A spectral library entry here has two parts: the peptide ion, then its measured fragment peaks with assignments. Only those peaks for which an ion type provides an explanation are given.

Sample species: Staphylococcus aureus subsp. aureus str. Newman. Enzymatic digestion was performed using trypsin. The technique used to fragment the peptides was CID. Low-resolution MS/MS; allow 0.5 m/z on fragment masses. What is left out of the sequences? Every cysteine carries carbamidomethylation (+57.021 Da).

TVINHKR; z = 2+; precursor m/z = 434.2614
(173.1,3960) <a2>
(175.2,1463) <y1>
(201.0,2389) <b2>
(277.6,563) <y4++>
(303.2,1112) <y2>
(314.3,370) <b3>
(334.2,9340) <y5++>
(383.7,1507) <y6++>
(425.1,4846) <parent-H2O++>
(440.4,1211) <y3>
(554.4,5434) <y4>
(555.3,127) <y4 isotope>
(565.3,853) <b5>
(650.4,1278) <y5-NH3>
(667.4,9999) <y5>
(668.3,338) <y5 isotope>
(676.5,219) <b6-NH3>
(693.5,2008) <b6>
ID confidence: secure

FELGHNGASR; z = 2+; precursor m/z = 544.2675
(249.1,2146) <a2>
(262.2,201) <y2>
(277.1,3708) <b2>
(321.1,2042) <y6++>
(349.7,1688) <y7++ or b6++>
(390.2,2438) <y4 or b3>
(397.5,1699) <y8-H2O++>
(406.2,9999) <y8++>
(447.2,204) <b4>
(461.8,1684) <y9-H2O++>
(470.9,1301) <y9++>
(504.3,4934) <y5>
(505.4,467) <y5 isotope>
(535.5,6640) <parent-H2O++>
(556.3,853) <a5>
(566.4,214) <b5-H2O>
(584.3,1439) <b5>
(585.4,171) <b5 isotope>
(641.4,3152) <y6>
(642.3,235) <y6 isotope>
(698.4,7631) <y7>
(699.4,950) <y7 isotope>
(755.4,164) <b7>
(811.5,4775) <y8>
(812.4,842) <y8 isotope>
(826.5,268) <b8>
(913.5,287) <b9>
ID confidence: secure